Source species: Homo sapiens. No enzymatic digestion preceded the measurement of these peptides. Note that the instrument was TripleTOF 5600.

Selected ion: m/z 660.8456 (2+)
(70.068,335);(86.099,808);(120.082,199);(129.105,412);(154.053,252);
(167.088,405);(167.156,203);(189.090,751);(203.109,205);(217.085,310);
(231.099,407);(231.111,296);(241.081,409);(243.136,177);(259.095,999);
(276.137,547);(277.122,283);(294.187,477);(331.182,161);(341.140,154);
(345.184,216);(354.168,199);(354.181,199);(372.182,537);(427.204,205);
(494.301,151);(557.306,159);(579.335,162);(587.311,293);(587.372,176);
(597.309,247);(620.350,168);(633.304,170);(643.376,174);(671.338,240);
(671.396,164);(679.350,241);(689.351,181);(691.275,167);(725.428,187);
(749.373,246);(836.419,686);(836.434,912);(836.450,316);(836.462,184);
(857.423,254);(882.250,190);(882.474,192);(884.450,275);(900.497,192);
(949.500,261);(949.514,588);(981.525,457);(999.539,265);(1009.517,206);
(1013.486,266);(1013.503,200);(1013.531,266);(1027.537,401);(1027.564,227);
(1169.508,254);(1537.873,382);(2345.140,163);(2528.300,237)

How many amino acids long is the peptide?
11 residues.

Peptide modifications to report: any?
Modifications to report: none.

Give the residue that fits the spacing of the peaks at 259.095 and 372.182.
Gap 113.087: leucine or isoleucine (L/I), residue mass 113.084.

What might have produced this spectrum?
EELLSERAVQF
Conf.: 99%

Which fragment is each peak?
b(2) (259.10), imm. L/I (86.10), y(7) (836.42), y(8) (949.51), b(3) (372.18), b(2)-H2O (241.08), a(2) (231.10), b(9) (1027.54), y(10)-H2O^2+ (587.31), y(2)-NH3 (277.12), a(9) (999.54), b(7) (857.42), b(9)-H2O (1009.52), b(3)-H2O (354.17), imm. F (120.08), y(5) (620.35)

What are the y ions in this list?
y5, y7 and y8.

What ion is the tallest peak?
The m/z 259.095 peak is b(2), meaning the first 2 residues (EE), charge 1+.

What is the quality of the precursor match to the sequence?
Computed m/z 660.8433, giving +3.4 ppm error.